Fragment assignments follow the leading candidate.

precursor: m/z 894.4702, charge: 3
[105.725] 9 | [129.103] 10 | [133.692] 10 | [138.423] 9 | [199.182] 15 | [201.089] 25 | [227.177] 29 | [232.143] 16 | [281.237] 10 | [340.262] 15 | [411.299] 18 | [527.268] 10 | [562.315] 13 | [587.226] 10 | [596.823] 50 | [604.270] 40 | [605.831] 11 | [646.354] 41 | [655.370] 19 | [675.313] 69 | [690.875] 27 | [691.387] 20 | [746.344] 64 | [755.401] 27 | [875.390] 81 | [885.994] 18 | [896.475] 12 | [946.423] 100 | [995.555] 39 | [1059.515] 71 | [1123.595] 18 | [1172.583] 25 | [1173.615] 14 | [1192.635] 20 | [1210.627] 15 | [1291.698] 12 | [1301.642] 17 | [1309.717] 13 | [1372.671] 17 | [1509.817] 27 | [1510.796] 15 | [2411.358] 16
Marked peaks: 199.182 is a2; 201.089 is int(AE); 227.177 is b2; 232.143 is y2; 340.262 is b3; 411.299 is b4; 604.270 is y5; 675.313 is y6; 746.344 is y7; 875.390 is y8; 896.475 is b10; 946.423 is y9; 995.555 is b11; 1059.515 is y10; 1123.595 is b12; 1172.583 is y11; 1192.635 is b13-H2O; 1210.627 is b13; 1291.698 is b14-H2O; 1301.642 is y12; 1309.717 is b14; 1372.671 is y13; 1509.817 is b16
Putative peptide: ILLAGEGGQGVQSVAEIIAEAANEEGR - medium, 70%; alternatively ILLAGEGGQGVQSVAEILAEAANEEGR - very low, 30%
Precursor neutral mass: 2680.389 Da

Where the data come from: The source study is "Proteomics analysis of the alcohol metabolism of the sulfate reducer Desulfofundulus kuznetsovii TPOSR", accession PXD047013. Source species: Desulfofundulus sp. TPOSR. Sample conditions: strain: TPOSR (DSM 110707); genome: GCF_011393055.1; material: cells; treatment: lactate (20 mM) as electron donor; time: mid-exponential phase. Enzyme used for proteolysis: trypsin. Recorded with HCD fragmentation (instrument: Orbitrap Exploris 480).